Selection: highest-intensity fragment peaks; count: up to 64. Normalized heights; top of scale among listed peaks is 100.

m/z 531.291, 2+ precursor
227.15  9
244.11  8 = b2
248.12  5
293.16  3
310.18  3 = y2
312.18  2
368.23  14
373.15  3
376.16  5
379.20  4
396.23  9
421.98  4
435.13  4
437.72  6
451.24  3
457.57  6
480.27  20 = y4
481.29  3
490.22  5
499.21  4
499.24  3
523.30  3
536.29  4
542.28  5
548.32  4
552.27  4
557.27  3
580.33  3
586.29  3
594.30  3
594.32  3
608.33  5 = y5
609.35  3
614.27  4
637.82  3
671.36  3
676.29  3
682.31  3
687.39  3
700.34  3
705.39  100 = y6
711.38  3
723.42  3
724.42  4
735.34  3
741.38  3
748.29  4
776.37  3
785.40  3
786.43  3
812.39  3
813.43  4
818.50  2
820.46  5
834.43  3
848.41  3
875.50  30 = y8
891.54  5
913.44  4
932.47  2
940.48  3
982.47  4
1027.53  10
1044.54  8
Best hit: WGLPQGIYK 0.99
Formula: C52H76N12O12
Monoisotopic mass: 1060.5706 Da
Matched intensity: 41%
From protein: Spermatogenesis associated 31 subfamily D, member 1D (Spata31d1d, E9Q5W2)
Location: 587-595
Organism: Mus musculus

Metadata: Material from Mus musculus was analysed. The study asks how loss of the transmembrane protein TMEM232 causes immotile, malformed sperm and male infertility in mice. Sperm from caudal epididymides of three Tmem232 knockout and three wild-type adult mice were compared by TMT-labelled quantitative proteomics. Recorded for this sample: material: sperm from caudal epididymis; time: 8 weeks old; multiplexed genotypes: Tmem232 knockout and wild type. The proteins underwent trypsin digestion. Recorded on timsTOF Pro. Fragment m/z values are singly charged equivalents where a charge could be assigned, and as recorded otherwise.